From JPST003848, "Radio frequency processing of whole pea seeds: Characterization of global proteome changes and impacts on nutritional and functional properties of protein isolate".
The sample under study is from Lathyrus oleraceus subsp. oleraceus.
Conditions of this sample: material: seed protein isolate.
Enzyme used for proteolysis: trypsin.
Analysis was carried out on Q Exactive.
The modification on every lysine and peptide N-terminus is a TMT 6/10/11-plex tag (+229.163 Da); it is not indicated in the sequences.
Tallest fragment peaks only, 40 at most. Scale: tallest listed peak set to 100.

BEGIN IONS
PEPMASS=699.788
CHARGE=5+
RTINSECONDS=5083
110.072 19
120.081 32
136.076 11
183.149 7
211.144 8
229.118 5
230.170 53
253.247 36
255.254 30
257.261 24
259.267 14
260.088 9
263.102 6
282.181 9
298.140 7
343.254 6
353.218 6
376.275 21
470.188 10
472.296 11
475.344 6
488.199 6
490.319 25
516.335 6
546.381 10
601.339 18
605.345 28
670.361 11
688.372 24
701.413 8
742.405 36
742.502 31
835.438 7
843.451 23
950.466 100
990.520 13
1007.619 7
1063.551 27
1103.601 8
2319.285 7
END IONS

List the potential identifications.
LEESFDLINAGTKPLAAYLFTHDNK
Confidence: very strong, 99%

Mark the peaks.
ion	m/z
b_6	950.466
cleaved tag	230.170
y_4	742.405
imm. F	120.081
y_3	605.345
b_7	1063.551
y_2	490.319
b_4	688.372
y_5	843.451
y_1	376.275
imm. H	110.072
b_3	601.339
y_6	990.520
b_4-H2O	670.361
imm. Y	136.076
b_2	472.296
internal PLA	282.181
internal PL	211.144
y_7	1103.601
internal PL-CO	183.149
b_5	835.438
y_17	2319.285
b_1	343.254
internal FD	263.102
internal PLAA	353.218
internal GTK	516.335
internal DL	229.118

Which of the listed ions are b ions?
b1, b2, b3, b4, b5, b6 and b7.

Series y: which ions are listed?
y1, y2, y3, y4, y5, y6, y7 and y17.